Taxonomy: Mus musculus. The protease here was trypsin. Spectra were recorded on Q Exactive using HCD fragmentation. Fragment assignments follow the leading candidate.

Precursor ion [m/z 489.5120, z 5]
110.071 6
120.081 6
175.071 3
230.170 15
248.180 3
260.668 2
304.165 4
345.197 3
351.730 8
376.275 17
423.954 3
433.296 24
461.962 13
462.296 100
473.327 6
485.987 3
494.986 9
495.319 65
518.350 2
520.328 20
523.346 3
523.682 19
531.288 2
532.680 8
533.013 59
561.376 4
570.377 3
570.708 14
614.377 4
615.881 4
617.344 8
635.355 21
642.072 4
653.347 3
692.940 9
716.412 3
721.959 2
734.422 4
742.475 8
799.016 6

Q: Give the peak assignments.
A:
- 462.30: b6³⁺
- 495.32: b7³⁺
- 533.01: b8³⁺
- 433.30: y2
- 635.36: y4
- 520.33: y3
- 376.28: y1
- 230.17: intact tag
- 570.71: b9³⁺
- 692.94: b6²⁺
- 617.34: y4-H2O
- 742.48: b7²⁺
- 351.73: b2²⁺
- 799.02: b8²⁺
- 734.42: y5
- 642.07: b11³⁺
- 716.41: y5-H2O
- 423.95: b5³⁺
- 345.20: b1
- 260.67: y3²⁺

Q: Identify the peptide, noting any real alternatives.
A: [TMT6plex]-DK[TMT6plex]PLK[TMT6plex]DVIIVDSGK[TMT6plex]
Match confidence: firm, 99%

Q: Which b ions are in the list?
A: b1, b2, b5, b6, b7, b8, b9 and b11.

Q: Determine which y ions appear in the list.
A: y1, y2, y3, y4 and y5.

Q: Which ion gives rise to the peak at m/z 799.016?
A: m/z 799.016 corresponds to b8²⁺, i.e. the first 8 residues (DKPLKDVI), charge 2+.